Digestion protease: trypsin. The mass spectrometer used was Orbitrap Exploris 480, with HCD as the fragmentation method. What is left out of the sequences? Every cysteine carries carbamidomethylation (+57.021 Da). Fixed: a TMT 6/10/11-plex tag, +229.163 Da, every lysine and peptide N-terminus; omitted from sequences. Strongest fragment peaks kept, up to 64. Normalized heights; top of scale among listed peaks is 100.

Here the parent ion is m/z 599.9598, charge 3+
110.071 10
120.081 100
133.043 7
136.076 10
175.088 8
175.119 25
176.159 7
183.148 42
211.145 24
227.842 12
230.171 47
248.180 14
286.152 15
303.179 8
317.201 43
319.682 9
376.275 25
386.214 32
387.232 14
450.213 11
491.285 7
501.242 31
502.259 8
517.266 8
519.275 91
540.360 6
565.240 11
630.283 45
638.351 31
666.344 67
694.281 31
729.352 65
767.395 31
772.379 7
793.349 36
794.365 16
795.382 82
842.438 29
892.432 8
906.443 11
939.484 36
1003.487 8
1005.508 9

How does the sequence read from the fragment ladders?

The precursor ion at m/z 599.9598 carries charge 3+, so its neutral mass is 1796.858 Da.

From a start of water plus a proton (19.018), the y ions read from the C-terminal end:
y1 175.119: +156.101 = R
y2 303.179: +128.060 = Q
y3 450.213: +147.034 = M(+15.99)
y4 565.240: +115.027 = D
y5 694.281: +129.041 = E
y6 793.349: +99.068 = V
y7 906.443: +113.094 = L/I
y8 1003.487: +97.044 = P
From the last y ion up to MH+: 794.38 = an unassigned stretch

Reading from the N-terminal end, the b series starts at a proton (1.007):
b1 317.201: +316.194 = S with the terminal +229.16
b ion 519.275: +202.074 = maybe A + M, or D + S; order not shown
b ion 666.344: +147.069 = F
b ion 795.382: +129.038 = E
b ion 892.432: +97.050 = P

Partial sequence: S(202.074 Da)FEPLVEDM(ox)QR. L is written for L/I.

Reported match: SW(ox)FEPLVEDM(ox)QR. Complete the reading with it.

- W(ox): calculated 202.074, observed 202.074
The peptide's calculated mass is 1796.861 Da.

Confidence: 90%
Fragment assignments: 120.081 -> F immonium, 175.119 -> y1, 183.148 -> int. PL-CO, 211.145 -> int. PL, 230.171 -> intact tag, 286.152 -> y2-NH3, 303.179 -> y2, 317.201 -> b1, 386.214 -> y3-CH4SO, 450.213 -> y3, 491.285 -> a2, 501.242 -> y4-CH4SO, 519.275 -> b2, 565.240 -> y4, 630.283 -> y5-CH4SO, 638.351 -> a3, 666.344 -> b3, 694.281 -> y5, 729.352 -> y6-CH4SO, 767.395 -> a4, 793.349 -> y6, 795.382 -> b4, 842.438 -> y7-CH4SO, 892.432 -> b5, 906.443 -> y7, 939.484 -> y8-CH4SO, 1003.487 -> y8